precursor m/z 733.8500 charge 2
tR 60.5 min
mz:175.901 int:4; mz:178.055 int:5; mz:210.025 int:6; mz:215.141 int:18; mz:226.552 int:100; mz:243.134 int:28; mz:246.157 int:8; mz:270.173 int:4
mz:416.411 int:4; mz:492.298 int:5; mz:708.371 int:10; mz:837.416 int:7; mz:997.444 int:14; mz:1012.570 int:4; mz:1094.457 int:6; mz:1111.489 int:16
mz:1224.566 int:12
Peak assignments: a2 (215.141) | b2 (243.134) | y2 (246.157) | y4 (492.298) | y6 (708.371) | y7 (837.416) | y8 (997.444) | y9-NH3 (1094.457) | y9 (1111.489) | y10 (1224.566)
Putative IDs:
#1 LELNC[Carbamidomethyl]ETDFVAR | 99%
Molecular formula: C62H99N17O22S
Monoisotopic mass: 1465.6871 Da
Precursor error: -1.1 ppm
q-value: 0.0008
Order taken from the database: L1-E2, T7-D8, F9-V10, A11-R12

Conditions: The peptides come from proteins digested with trypsin. The data come from Orbitrap Exploris 480.